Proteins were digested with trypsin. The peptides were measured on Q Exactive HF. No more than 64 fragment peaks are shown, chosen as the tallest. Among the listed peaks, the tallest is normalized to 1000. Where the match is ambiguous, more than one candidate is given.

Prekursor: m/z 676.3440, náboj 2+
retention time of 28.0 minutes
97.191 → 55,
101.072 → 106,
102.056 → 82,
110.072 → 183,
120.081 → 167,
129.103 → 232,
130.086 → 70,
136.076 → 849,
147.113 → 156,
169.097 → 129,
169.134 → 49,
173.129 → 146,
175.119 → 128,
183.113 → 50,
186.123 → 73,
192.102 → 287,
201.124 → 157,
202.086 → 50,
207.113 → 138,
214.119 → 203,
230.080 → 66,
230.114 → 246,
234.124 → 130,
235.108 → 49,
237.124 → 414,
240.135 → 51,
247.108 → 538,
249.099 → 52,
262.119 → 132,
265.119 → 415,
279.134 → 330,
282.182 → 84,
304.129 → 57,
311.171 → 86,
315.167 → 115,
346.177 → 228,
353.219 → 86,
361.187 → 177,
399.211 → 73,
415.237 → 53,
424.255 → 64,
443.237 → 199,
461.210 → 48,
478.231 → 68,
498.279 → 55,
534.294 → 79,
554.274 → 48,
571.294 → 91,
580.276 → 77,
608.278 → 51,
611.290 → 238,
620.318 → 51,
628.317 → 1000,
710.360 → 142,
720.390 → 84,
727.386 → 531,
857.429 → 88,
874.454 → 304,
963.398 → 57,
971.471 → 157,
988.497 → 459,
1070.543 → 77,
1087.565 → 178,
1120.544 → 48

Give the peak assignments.
| m/z | ion |
|---|---|
| 230.114 | y2 |
| 443.237 | y4 |
| 571.294 | y5 |
| 628.317 | y6 |
| 727.386 | y7 |
| 874.454 | y8 |
| 988.497 | y9 |
| 1087.565 | y10 |
| 265.119 | b2 |
| 478.231 | b4 |
| 554.274 | y5-NH3 |
| 611.290 | y6-NH3 |
| 710.360 | y7-NH3 |
| 857.429 | y8-NH3 |
| 971.471 | y9-NH3 |
| 1070.543 | y10-NH3 |
| 247.108 | b2-H2O |
| 346.177 | b3-H2O |
| 608.278 | b5-NH3 |
| 237.124 | a2 |
| 173.129 | int. TV-CO |
| 183.113 | int. TV-H2O |
| 186.123 | int. VN-CO |
| 201.124 | int. TV |
| 214.119 | int. VN |
| 234.124 | int. NF-CO |
| 262.119 | int. NF |
| 315.167 | int. TVN |
| 361.187 | int. VNF |
| 399.211 | int. GQGR |
| 101.072 | immonium Q |
| 120.081 | immonium F |
| 136.076 | immonium Y |

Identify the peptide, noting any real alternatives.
{"YTVNFVGQGRPN": "almost certain"}

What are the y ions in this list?
y2, y4, y5, y6, y7, y8, y9 and y10.

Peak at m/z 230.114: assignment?
Peak at m/z 230.114, assigned y2: the last 2 residues (PN), charge 1+.

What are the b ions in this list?
b2 and b4.

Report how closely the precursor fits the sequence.
The computed m/z is 676.3413; the error is therefore +4.0 ppm.